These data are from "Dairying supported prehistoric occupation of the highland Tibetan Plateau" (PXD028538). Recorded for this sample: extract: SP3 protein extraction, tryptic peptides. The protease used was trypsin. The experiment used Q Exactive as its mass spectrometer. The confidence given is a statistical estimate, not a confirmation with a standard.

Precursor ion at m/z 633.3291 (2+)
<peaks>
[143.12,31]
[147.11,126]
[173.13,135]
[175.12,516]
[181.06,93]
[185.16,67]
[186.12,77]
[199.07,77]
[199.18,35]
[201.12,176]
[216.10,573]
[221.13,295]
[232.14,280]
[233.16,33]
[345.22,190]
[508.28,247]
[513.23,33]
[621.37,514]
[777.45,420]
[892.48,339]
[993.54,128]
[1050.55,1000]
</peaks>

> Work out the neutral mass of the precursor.
From (m/z − 1.00728) × 2 we get 1264.644 Da.

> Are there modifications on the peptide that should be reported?
No modification to report.

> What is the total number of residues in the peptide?
12 residues in total.

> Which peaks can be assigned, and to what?
ion	m/z
y1	175.12
b2-NH3	199.07
b2	216.10
y2	232.14
y3	345.22
y4	508.28
y5	621.37
y7	777.45
y8	892.48
y9	993.54
y10	1050.55

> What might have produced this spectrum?
1. SQGTDGVLYLGR - secure